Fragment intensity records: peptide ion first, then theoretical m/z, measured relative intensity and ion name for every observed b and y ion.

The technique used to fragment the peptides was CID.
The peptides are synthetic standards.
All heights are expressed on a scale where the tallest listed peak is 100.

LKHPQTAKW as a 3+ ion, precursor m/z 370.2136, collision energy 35
205.10	64	y1
242.19	57	b2
302.68	23	b5^2
317.17	2	y5^2
333.19	11	y2
353.21	16	b6^2
365.70	39	y6^2
379.25	68	b3
388.72	5	b7^2
404.23	11	y3
434.23	77	y7^2
452.77	36	b8^2
476.30	2	b4
498.27	86	y8^2
505.28	100	y4
633.34	16	y5
730.39	11	y6
776.44	7	b7
867.45	5	y7

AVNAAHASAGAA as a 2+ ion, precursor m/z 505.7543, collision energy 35
171.11	2	b2
218.11	2	y3
356.19	1	b4
376.18	2	y5
420.70	8	y10^2
425.71	15	b10^2
427.23	5	b5
447.22	16	y6
461.23	100	b11^2
470.24	2	y11^2
584.28	6	y7
635.33	2	b7
655.32	2	y8
793.40	8	b9
840.40	7	y10
850.42	13	b10
921.45	2	b11

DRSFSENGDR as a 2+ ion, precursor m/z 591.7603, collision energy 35
175.12	6	y1
272.14	3	b2
347.17	2	y3
461.21	14	y4
506.24	3	b4
534.25	100	y9^2
677.28	6	y6
722.31	12	b6
824.35	4	y7
836.35	3	b7
893.37	8	b8
911.39	14	y8
1008.40	30	b9

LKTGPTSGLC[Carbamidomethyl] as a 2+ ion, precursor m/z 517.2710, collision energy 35
179.05	31	y1
242.19	26	b2
249.16	2	b5^2
292.13	5	y2
299.68	1	b6^2
343.23	5	b3
349.15	9	y3
400.26	8	b4
428.25	4	b9^2
436.19	12	y4
460.73	5	y9^2
497.31	5	b5
537.23	2	y5
598.36	12	b6
634.29	19	y6
685.39	17	b7
691.31	10	y7
742.41	5	b8
792.36	100	y8
855.49	62	b9
920.45	6	y9

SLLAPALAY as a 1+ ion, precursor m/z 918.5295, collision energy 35
314.21	1	b3
366.20	2	y3
385.24	3	b4
482.30	3	b5
534.29	100	y5
553.33	13	b6
605.33	28	y6
666.42	62	b7
718.41	8	y7
737.46	86	b8

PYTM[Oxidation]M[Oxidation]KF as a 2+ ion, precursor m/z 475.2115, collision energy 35
166.09	25	y1
261.12	36	b2
294.18	5	y2
345.15	2	y5^2
362.17	12	b3
392.67	58	b6^2
426.69	8	y6^2
441.22	8	y3
509.21	9	b4
588.25	10	y4
656.24	22	b5
689.30	100	y5
784.34	46	b6
852.36	27	y6

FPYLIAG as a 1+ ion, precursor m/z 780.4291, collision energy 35
245.13	1	b2
408.19	12	b3
521.28	40	b4
536.31	2	y5
633.36	4	y6
634.36	100	b5
705.40	88	b6

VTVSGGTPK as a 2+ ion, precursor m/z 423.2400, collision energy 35
147.11	2	y1
201.12	38	b2
244.17	6	y2
300.19	2	b3
323.18	13	y7^2
345.21	2	y3
373.71	6	y8^2
387.22	24	b4
402.23	8	y4
459.26	40	y5
501.27	2	b6
546.29	46	y6
602.31	10	b7
645.36	100	y7
746.40	11	y8

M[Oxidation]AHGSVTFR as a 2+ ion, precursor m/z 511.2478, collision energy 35
175.12	2	y1
219.08	2	b2
356.14	6	b3
402.21	100	y7^2
413.16	2	b4
423.24	3	y3
437.73	3	y8^2
500.19	1	b5
522.30	3	y4
599.26	1	b6
609.34	7	y5
666.36	34	y6
700.31	1	b7
803.42	11	y7
847.38	1	b8
874.45	1	y8

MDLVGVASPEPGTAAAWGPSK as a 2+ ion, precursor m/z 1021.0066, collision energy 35
331.20	1	y3
360.16	2	b3
388.22	11	y4
459.23	3	b4
516.25	4	b5
521.77	2	y11^2
574.30	9	y5
615.32	11	b6
645.34	6	y6
678.33	2	y14^2
686.35	14	b7
716.37	6	y7
763.39	1	y16^2
773.39	22	b8
787.41	5	y8
791.90	5	y17^2
841.43	8	y18^2
870.44	2	b9
888.46	3	y9
897.97	4	y19^2
945.48	2	y10
955.49	2	y20^2
999.48	23	b10
1042.53	32	y11
1153.56	1	b12
1171.57	5	y12
1254.60	4	b13
1268.63	100	y13
1325.64	3	b14
1355.66	52	y14
1396.68	4	b15
1426.70	43	y15
1467.71	7	b16
1525.76	3	y16
1582.79	9	y17
1653.79	10	b17
1710.82	2	b18

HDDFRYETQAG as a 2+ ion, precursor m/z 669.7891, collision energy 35
253.09	9	b2
275.14	1	y3
368.12	12	b3
376.18	3	y4
482.20	5	b7^2
486.23	2	y8^2
505.23	4	y5
515.19	4	b4
532.73	6	b8^2
543.75	1	y9^2
596.75	100	b9^2
601.26	2	y10^2
632.27	83	b10^2
824.39	5	y7
834.35	5	b6
963.40	17	b7
971.46	22	y8
1064.44	4	b8
1086.49	20	y9
1192.50	1	b9
1201.51	19	y10